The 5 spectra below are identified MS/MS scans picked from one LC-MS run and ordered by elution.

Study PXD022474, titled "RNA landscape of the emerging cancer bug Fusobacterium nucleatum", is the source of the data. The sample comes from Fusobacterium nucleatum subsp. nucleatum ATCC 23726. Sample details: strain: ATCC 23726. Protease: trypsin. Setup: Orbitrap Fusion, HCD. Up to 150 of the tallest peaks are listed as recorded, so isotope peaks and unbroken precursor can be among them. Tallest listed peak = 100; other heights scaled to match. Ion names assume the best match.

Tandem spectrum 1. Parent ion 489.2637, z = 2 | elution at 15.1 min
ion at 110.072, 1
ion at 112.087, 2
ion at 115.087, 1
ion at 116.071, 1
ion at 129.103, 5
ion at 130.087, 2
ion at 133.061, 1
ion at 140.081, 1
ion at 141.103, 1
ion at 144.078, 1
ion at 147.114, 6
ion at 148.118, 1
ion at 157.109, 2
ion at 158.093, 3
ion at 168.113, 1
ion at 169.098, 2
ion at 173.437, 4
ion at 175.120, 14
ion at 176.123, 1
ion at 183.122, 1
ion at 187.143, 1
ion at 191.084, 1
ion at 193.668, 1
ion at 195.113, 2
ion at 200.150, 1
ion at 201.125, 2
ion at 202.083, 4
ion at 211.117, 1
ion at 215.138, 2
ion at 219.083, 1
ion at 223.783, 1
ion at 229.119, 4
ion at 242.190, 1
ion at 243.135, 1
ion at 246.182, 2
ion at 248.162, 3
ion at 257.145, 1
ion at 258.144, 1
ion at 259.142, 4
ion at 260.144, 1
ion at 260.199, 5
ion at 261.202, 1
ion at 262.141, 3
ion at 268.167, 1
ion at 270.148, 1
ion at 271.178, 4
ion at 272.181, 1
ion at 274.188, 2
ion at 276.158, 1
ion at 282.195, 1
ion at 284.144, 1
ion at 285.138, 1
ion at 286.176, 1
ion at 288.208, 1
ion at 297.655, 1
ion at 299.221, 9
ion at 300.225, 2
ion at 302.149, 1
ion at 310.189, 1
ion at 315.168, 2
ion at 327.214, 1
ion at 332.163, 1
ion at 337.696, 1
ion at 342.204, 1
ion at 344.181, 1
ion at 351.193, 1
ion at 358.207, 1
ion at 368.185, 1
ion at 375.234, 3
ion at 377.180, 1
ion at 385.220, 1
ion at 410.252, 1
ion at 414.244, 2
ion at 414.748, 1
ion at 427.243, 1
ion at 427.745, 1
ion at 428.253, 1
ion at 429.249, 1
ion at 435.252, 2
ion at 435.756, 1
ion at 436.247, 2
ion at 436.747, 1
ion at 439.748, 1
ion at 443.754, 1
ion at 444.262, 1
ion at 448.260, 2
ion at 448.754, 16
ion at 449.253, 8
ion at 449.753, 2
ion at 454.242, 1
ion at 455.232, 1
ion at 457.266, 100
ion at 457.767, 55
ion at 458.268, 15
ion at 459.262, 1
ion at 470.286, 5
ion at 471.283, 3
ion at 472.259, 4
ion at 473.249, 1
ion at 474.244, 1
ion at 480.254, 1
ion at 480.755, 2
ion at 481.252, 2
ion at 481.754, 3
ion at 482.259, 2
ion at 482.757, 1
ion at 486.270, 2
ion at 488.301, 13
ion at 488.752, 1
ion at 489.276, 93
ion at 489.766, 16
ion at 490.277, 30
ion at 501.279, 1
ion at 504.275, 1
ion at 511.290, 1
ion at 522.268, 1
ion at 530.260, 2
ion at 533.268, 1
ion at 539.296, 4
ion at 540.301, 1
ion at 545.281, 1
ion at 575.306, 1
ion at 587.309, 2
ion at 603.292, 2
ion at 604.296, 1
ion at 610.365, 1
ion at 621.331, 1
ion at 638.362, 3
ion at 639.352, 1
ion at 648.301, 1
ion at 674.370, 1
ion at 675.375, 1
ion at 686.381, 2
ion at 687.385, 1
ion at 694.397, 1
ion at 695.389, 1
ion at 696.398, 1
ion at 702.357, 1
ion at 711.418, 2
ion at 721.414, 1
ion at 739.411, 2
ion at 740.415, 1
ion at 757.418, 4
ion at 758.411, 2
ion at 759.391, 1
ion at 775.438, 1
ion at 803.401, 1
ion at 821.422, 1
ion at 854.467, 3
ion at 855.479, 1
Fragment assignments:
y1: 175.12
y3: 375.23
y4: 504.28
y7: 821.42
b3: 327.21
b4: 474.24
b5: 603.29
b5++: 302.15
b6: 702.36
b7: 803.40
y1-H2O: 157.11
y1-NH3: 158.09
y2-NH3: 259.14
y3-NH3: 358.21
y4-H2O: 486.27
y6-CH4SO: 686.38
y7-CH4SO: 757.42
b2-NH3: 211.12
b3-NH3: 310.19
b4-CH4SO: 410.25
b4-NH3++: 229.12
b5-CH4SO: 539.30
b6-CH4SO: 638.36
b7-CH4SO: 739.41
a2: 200.15
a3: 299.22
a6: 674.37
prec-CH4SO++: 457.27
prec-H2O++: 480.25
prec-NH3++: 480.76
R-NH3 immonium: 112.09
y1 isotope: 176.12
y2-NH3 isotope: 260.14
a3 isotope: 300.23
prec-CH4SO++ isotope: 457.77
prec-CH4SO++ 2nd isotope: 458.27
prec-NH3++ isotope: 481.25
b5-CH4SO isotope: 540.30
b5 isotope: 604.30
y6-CH4SO isotope: 687.39
b7-CH4SO isotope: 740.42
Shortlist: {"RAVM(+15.99)EVTR": 0.90}
Modifications: oxidation on M4 | Calculated monoisotopic mass: 976.5124 Da | Neutral mass: 976.513 Da

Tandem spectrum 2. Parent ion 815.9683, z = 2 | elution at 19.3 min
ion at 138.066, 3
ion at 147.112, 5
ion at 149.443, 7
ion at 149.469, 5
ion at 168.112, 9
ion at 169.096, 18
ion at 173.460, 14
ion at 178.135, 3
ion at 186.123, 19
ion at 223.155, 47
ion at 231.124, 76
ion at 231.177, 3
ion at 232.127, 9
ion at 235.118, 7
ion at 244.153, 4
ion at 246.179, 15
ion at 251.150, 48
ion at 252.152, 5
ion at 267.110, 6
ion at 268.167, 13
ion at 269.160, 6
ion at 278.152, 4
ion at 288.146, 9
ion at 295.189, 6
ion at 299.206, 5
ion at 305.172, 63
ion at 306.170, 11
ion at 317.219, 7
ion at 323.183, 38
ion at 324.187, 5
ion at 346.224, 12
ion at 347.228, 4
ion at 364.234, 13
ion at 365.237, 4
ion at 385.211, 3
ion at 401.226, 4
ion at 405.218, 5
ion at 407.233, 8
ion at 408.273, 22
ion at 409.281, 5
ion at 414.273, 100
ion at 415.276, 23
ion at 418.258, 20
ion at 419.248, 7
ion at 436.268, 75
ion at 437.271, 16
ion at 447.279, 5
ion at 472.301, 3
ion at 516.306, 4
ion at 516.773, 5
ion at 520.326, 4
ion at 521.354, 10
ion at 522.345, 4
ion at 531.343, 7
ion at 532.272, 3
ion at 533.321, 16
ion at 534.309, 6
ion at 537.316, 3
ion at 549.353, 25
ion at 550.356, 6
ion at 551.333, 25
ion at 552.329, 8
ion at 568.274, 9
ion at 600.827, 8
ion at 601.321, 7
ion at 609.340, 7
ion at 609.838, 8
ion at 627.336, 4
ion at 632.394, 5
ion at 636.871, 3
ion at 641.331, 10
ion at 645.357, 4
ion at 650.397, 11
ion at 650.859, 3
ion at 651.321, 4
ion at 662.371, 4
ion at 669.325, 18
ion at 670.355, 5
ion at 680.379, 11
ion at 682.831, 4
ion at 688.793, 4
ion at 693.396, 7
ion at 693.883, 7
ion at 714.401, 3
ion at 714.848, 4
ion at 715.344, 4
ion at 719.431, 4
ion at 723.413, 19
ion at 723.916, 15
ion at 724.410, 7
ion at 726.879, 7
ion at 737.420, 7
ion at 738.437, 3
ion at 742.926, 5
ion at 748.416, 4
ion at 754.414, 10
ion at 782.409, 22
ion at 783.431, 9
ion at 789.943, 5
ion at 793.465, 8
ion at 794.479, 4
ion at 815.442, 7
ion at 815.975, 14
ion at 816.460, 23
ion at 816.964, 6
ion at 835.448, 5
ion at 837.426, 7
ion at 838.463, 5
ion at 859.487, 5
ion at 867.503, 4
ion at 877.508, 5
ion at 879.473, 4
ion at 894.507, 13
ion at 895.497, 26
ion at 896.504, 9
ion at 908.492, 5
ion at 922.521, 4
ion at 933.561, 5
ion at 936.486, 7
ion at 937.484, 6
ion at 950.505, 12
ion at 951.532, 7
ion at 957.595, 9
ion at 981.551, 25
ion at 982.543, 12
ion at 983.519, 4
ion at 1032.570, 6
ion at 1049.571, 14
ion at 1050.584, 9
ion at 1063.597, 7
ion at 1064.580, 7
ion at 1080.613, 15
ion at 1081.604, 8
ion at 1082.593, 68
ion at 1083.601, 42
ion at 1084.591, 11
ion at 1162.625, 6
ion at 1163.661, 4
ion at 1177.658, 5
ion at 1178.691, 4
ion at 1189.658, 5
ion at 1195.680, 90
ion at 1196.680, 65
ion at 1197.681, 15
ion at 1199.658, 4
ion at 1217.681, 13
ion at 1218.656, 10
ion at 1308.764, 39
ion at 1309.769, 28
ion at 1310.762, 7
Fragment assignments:
y1: 147.11
y2: 246.18
y3: 317.22
y4: 414.27
y5: 551.33
y6: 680.38
y7: 793.47
y8: 894.51
y9: 981.55
y10: 1082.59
y11: 1195.68
y12: 1308.76
y13++: 723.41
b2: 186.12
b3: 323.18
b4: 436.27
b5: 549.35
b6: 650.40
b7: 737.42
b8: 838.46
b10: 1080.61
b11: 1217.68
b11++: 609.34
b13++: 693.40
b14++: 742.93
y5-NH3: 534.31
y6-H2O: 662.37
y10-H2O: 1064.58
y11-H2O: 1177.66
y13-H2O++: 714.40
b2-H2O: 168.11
b2-NH3: 169.10
b3-H2O: 305.17
b4-H2O: 418.26
b4-NH3: 419.25
b5-H2O: 531.34
b6-H2O: 632.39
b7-H2O: 719.43
b9-H2O: 933.56
b10-NH3: 1063.60
b11-H2O: 1199.66
b11-NH3++: 600.83
a3: 295.19
a4: 408.27
prec++: 815.98
internal HI-CO: 223.16
internal HP: 235.12
internal HI: 251.15
internal EH: 267.11
internal PAV: 268.17
internal HII: 364.23
internal HI isotope: 252.15
b3 isotope: 324.19
internal HII isotope: 365.24
y4 isotope: 415.28
b4 isotope: 437.27
b5 isotope: 550.36
b11++ isotope: 609.84
y13++ isotope: 723.92
y10 isotope: 1083.60
y11 isotope: 1196.68
y11 2nd isotope: 1197.68
y12 isotope: 1309.77
y12 2nd isotope: 1310.76
Shortlist: {"GKHIITSTIEHPAVK": 0.99}
Modifications: none | Calculated monoisotopic mass: 1629.9202 Da | Neutral mass: 1629.922 Da

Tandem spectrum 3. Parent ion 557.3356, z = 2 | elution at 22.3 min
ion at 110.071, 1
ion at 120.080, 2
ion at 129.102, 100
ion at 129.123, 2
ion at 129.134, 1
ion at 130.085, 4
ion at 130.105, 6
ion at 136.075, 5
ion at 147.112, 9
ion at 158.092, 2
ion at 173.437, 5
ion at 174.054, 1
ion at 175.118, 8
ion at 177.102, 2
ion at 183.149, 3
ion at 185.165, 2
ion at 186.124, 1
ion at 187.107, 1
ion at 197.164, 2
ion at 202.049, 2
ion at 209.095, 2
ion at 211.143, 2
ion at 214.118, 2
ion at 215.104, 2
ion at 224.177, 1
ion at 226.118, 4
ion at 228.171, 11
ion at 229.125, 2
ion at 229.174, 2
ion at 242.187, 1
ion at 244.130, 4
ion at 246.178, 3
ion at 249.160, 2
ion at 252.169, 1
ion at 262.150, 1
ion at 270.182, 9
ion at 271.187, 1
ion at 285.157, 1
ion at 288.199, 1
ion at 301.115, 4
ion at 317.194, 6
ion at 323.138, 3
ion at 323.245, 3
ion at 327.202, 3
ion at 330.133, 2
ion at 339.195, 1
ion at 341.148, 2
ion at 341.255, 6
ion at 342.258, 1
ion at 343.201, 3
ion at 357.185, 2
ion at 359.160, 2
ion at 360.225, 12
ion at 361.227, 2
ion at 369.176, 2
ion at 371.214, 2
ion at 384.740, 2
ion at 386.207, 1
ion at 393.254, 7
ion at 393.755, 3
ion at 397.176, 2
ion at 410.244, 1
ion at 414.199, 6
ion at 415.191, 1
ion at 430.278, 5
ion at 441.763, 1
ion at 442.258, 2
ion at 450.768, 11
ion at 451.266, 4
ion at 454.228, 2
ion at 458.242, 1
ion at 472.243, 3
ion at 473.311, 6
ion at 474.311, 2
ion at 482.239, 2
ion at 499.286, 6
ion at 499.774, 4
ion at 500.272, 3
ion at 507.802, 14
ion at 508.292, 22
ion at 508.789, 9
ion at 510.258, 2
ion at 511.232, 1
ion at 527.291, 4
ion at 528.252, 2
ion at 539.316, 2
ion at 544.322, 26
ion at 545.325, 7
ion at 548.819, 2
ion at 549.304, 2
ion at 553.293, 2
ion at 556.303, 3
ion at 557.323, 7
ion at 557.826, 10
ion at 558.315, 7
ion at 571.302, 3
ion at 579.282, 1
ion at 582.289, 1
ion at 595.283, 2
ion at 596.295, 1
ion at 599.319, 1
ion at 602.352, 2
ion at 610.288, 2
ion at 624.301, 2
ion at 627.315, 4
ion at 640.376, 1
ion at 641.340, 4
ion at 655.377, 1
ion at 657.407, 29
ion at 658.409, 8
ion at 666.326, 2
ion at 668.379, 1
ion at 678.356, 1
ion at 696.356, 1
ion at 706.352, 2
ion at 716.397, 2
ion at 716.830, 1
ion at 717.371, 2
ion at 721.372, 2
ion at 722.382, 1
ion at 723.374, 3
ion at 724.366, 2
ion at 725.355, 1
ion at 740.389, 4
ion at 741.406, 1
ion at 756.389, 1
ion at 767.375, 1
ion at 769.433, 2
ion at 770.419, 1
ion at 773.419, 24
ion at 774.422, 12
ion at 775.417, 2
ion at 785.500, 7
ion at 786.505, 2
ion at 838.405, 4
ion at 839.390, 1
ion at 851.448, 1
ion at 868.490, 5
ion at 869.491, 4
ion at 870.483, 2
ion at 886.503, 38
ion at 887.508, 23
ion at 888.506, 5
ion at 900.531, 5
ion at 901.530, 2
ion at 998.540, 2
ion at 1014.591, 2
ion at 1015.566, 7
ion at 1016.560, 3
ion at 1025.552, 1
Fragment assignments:
y1: 147.11
y2: 246.18
y3: 360.23
y4: 473.31
y5: 602.35
y6: 716.40
y7: 773.42
y8: 886.50
y9: 1014.59
y9++: 507.80
b2: 228.17
b3: 341.26
b8: 868.49
y1-H2O: 129.10
y1-NH3: 130.09
y3-NH3: 343.20
y7-NH3: 756.39
y9-NH3++: 499.29
b2-NH3: 211.14
b3-H2O: 323.25
prec-NH3++: 548.82
internal LGN: 285.16
internal GNE: 301.12
internal INV: 327.20
internal LGNE: 414.20
b2 isotope: 229.17
b3 isotope: 342.26
y3 isotope: 361.23
y4 isotope: 474.31
y7 isotope: 774.42
b8 isotope: 869.49
y8 isotope: 887.51
y8 2nd isotope: 888.51
Shortlist: {"VKLGNEINVK": 0.99}
Modifications: none | Calculated monoisotopic mass: 1112.6554 Da | Neutral mass: 1112.657 Da

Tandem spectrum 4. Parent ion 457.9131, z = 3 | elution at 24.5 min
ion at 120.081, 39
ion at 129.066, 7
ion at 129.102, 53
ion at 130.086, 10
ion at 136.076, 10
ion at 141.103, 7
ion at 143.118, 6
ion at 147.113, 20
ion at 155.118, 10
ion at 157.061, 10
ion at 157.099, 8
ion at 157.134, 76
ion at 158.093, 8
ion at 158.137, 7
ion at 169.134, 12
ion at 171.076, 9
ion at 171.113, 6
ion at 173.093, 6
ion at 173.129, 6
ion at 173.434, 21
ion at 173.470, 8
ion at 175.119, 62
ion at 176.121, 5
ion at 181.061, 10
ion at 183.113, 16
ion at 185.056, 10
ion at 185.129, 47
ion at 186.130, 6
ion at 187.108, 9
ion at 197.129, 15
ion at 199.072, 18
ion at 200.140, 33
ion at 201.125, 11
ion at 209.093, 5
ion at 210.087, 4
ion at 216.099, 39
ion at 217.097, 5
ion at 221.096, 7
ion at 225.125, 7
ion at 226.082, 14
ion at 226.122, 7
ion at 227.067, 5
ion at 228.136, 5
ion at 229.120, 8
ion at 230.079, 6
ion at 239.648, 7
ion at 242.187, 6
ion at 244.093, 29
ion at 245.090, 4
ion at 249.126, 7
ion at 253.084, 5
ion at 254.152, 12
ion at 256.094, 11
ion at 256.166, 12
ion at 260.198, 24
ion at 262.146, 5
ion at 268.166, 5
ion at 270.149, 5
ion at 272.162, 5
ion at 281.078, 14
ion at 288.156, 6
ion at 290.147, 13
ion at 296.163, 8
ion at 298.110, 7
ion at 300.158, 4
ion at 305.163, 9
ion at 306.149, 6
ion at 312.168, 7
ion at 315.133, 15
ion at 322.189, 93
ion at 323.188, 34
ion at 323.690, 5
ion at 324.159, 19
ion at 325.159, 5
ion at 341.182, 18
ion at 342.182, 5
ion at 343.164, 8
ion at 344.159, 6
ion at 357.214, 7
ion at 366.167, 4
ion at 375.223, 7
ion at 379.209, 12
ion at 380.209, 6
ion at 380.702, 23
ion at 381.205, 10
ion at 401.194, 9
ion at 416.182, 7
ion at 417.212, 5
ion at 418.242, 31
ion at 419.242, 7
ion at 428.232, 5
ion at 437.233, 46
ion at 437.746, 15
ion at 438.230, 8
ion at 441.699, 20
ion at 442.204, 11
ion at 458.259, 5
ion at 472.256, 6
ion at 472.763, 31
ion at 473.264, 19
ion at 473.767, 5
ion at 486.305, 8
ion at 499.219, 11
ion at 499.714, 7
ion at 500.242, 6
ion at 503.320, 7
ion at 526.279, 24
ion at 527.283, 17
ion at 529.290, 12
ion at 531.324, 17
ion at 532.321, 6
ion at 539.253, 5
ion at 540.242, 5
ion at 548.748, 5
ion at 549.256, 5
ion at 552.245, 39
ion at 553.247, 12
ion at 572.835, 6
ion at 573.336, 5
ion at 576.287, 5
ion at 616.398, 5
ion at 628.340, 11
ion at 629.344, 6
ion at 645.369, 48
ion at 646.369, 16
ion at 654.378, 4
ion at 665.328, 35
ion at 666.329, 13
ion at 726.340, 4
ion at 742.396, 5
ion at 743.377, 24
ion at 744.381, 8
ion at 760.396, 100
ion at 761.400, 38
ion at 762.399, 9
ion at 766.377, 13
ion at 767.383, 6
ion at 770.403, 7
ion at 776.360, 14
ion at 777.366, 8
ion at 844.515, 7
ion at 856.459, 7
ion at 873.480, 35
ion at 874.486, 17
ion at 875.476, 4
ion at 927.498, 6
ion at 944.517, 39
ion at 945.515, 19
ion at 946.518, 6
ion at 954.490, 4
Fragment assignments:
y1: 175.12
y2: 290.15
y3: 418.24
y4: 531.32
y5: 645.37
y5++: 323.19
y6: 760.40
y6++: 380.70
y7: 873.48
y8: 944.52
y8++: 472.76
b2: 244.09
b3: 315.13
b9: 954.49
y1-NH3: 158.09
y5-NH3: 628.34
y6-NH3: 743.38
y7-NH3: 856.46
y8-NH3: 927.50
b2-H2O: 226.08
b2-NH3: 227.07
a2: 216.10
internal ALA: 256.17
internal AID: 300.16
internal IDN: 343.16
internal LKD: 357.21
y1 isotope: 176.12
y5++ isotope: 323.69
y6++ isotope: 381.21
y3 isotope: 419.24
y8++ isotope: 473.26
y8++ 2nd isotope: 473.77
y5-NH3 isotope: 629.34
y5 isotope: 646.37
y6-NH3 isotope: 744.38
y6 isotope: 761.40
y6 2nd isotope: 762.40
y7 isotope: 874.49
y8 isotope: 945.52
y8 2nd isotope: 946.52
Shortlist: {"NEALAIDNLKDR": 0.99}
Modifications: none | Calculated monoisotopic mass: 1370.7154 Da | Neutral mass: 1370.717 Da

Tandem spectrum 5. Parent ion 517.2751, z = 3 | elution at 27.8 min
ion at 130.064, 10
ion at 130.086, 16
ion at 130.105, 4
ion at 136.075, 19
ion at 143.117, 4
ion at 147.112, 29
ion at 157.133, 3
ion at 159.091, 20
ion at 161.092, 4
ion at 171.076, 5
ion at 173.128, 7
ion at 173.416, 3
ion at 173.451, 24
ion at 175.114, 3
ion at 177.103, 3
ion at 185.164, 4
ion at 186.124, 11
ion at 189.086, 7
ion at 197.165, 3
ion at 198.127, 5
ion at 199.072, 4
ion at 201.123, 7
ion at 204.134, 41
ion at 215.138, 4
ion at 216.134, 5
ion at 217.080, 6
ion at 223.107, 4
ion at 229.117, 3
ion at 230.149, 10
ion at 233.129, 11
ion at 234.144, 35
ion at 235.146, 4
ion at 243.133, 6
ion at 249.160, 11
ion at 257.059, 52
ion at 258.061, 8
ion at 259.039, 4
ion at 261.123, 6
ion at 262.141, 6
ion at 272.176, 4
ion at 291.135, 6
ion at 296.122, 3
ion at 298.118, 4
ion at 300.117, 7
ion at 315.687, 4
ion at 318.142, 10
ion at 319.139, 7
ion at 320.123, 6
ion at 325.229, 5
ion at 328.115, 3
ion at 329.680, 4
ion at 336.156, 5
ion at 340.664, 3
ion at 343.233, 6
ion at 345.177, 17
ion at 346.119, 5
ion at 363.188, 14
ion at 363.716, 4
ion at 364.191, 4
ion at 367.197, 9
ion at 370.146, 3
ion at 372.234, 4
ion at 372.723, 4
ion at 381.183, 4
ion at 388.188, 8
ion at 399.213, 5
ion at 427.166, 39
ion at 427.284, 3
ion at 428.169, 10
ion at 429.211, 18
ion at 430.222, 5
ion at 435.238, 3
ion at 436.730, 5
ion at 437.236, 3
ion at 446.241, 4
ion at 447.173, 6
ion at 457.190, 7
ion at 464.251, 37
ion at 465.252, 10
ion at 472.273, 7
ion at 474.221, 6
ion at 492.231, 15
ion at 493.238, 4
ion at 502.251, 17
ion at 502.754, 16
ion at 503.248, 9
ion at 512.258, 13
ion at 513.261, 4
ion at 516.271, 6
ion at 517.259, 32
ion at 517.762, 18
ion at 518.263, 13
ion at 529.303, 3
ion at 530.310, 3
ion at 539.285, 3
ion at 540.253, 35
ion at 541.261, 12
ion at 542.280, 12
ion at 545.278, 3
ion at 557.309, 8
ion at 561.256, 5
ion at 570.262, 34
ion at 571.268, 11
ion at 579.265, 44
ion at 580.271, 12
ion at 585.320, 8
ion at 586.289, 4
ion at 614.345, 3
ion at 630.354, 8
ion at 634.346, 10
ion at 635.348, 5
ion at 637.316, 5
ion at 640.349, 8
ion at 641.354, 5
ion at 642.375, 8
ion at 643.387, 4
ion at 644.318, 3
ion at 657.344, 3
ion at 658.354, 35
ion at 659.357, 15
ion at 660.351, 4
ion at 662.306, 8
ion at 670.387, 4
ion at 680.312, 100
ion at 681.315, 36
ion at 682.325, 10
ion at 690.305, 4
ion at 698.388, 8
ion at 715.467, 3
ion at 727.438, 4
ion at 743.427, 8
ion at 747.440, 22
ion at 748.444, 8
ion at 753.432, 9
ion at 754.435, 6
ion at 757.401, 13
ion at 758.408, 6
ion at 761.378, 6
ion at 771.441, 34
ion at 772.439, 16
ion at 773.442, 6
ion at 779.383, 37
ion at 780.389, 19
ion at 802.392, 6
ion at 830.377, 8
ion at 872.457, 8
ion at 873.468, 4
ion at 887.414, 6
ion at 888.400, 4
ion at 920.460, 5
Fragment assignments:
y1: 147.11
y2: 234.14
y3: 363.19
y4: 492.23
y5: 579.27
y6: 680.31
y6++: 340.66
y7: 779.38
b2: 230.15
b3: 343.23
b4: 472.27
b5: 658.35
b5++: 329.68
b6: 771.44
y1-NH3: 130.09
y2-H2O: 216.13
y3-H2O: 345.18
y4-H2O: 474.22
y5-H2O: 561.26
y6-H2O: 662.31
y7-H2O: 761.38
y7-H2O++: 381.18
b3-H2O: 325.23
b5-H2O: 640.35
b6-H2O: 753.43
b10-H2O++: 585.32
internal IEW: 429.21
internal TSEE: 447.17
internal KIEW: 557.31
W immonium: 159.09
y2 isotope: 235.15
y3 isotope: 364.19
y4 isotope: 493.24
y5 isotope: 580.27
b5-H2O isotope: 641.35
b5 isotope: 659.36
y6 isotope: 681.32
b6-H2O isotope: 754.44
b6 isotope: 772.44
b6 2nd isotope: 773.44
y7 isotope: 780.39
Shortlist: {"TKIEWLVTSEESK": 0.99}
Modifications: none | Calculated monoisotopic mass: 1548.8035 Da | Neutral mass: 1548.803 Da